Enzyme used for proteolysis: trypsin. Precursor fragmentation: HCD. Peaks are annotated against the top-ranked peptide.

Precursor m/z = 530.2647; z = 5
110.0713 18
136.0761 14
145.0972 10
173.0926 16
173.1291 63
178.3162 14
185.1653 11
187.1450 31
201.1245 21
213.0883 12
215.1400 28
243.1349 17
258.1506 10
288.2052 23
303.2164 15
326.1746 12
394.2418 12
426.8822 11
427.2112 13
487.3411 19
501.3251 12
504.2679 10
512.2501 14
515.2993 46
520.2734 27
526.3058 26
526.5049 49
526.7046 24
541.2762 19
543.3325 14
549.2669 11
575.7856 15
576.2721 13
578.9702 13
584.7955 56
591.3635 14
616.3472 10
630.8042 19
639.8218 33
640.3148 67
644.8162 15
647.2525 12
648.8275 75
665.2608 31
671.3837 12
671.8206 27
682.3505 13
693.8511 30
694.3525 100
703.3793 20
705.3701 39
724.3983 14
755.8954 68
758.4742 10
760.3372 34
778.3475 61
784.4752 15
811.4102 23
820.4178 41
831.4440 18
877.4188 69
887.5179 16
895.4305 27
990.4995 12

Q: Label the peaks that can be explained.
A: 303.22: y2 | 515.30: y4 | 258.15: y4^2 | 616.35: y5 | 703.38: y6 | 831.44: y7 | 520.27: y9^2 | 584.80: y10^2 | 648.83: y11^2 | 705.37: y12^2 | 755.90: y13^2 | 504.27: y13^3 | 820.42: y14^2 | 895.43: b8 | 575.79: y10-18^2 | 639.82: y11-18^2 | 640.31: y11-17^2 | 811.41: y14-18^2 | 665.26: b6-18 | 778.35: b7-18 | 877.42: b8-18 | 990.50: b9-18 | 173.09: a2 | 173.13: int. SL-28 | 187.15: int. TL-28 | 201.12: int. SL | 213.09: int. PD | 215.14: int. TL | 243.13: int. IE | 110.07: imm. H

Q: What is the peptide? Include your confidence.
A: {"EAEEHSLVIETLQEAHQSTPDRK": "almost certain"}

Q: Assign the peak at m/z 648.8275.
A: Peak at m/z 648.8275, assigned y11^2: the last 11 residues (QEAHQSTPDRK), charge 2+.

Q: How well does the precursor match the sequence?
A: The calculated m/z is 530.2650, so the error is -0.5 ppm.

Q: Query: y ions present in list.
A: y2, y4, y5, y6, y7, y9, y10, y11, y12, y13 and y14.